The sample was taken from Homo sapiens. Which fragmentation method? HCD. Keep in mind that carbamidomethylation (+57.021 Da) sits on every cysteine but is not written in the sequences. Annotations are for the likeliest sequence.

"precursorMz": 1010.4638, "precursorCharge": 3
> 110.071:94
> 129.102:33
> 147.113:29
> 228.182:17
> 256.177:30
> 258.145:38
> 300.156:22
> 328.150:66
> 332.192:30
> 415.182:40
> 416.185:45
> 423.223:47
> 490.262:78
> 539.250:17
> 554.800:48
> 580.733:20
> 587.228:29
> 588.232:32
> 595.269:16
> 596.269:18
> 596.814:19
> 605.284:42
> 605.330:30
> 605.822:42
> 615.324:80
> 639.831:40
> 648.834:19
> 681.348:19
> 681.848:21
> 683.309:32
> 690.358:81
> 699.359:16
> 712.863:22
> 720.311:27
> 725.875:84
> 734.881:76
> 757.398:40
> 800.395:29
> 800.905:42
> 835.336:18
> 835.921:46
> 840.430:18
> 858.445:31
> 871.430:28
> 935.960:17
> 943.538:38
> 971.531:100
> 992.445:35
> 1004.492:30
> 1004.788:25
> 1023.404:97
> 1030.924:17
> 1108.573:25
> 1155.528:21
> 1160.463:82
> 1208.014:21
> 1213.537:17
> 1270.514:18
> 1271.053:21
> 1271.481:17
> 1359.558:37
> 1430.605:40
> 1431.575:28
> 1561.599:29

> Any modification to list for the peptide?
No, nothing to report.

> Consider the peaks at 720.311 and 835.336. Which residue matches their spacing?
Peak-to-peak difference 115.025; matches aspartate (D), residue mass 115.027.

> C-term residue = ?
K (lysine).

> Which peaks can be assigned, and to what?
y1 +K: 147.113
y3 +GQ: 332.192
y5 +GT: 490.262
y6 +D: 605.284
y7 +D: 720.311
y8 +D: 835.336
y10 +GM: 1023.404
y11 +H: 1160.463
y11^2: 580.733
y13 +AQ: 1359.558
y14 +A: 1430.605
y24^2: 1208.014
b2 +RV: 256.177
b5 +PFD: 615.324
b7 +AA: 757.398
b8 +T: 858.445
b9 +L: 971.531
b10 +H: 1108.573
b10^2: 554.800
b11^2 +T: 605.330
b12^2 +S: 648.834
b13^2 +T: 699.359
b14^2 +A: 734.881
b15^2 +M: 800.395
b16^2 +A: 835.921
b17^2 +A: 871.430
b22^2: 1155.528
y1-H2O: 129.102
y2-NH3: 258.145
y12-H2O: 1270.514
y12-NH3: 1271.481
b8-H2O: 840.430
b11-NH3^2: 596.814
b12-H2O^2: 639.831
b13-H2O^2: 690.358
b14-H2O^2: 725.875
a2: 228.182
a9: 943.538
precursor-NH3^3: 1004.788
immonium H: 110.071

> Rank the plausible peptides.
RVPFDAATLHTSTAMAAQHGMDDDGTGQK (0.99)